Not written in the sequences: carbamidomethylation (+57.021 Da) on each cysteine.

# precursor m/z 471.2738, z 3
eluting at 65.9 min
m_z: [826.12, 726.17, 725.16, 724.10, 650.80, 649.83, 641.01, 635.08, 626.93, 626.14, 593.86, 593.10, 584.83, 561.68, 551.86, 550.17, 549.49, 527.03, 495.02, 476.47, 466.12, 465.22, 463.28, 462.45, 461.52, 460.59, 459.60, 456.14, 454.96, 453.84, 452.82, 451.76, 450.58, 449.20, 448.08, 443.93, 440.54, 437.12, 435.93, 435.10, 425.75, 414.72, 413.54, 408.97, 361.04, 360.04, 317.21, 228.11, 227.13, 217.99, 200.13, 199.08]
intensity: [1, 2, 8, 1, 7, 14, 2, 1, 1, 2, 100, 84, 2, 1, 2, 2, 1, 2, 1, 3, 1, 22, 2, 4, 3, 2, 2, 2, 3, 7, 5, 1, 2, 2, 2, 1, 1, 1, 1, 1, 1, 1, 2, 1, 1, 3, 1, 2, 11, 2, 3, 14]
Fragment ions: 360.04 [y3 +NAR] | 476.47 [y8^2] | 593.10 [y10^2 +SF] | 649.83 [y11^2 +I] | 227.13 [b2 +II] | 199.08 [a2] | 465.22 [parent-18^3] | 361.04 [y3 isotope]
Rank 1: IISFHLDILNAR
Match probability: 98%
Modified residues: none
Theoretical neutral mass: 1410.7983 Da
Precursor error: +0.9 ppm
Residues the ladder does not order: S3-F4, H5-L9, N10-R12

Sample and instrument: Digestion was done with trypsin. The technique used to fragment the peptides was CID. Fragments were measured at unit resolution, so match them within 0.5 m/z.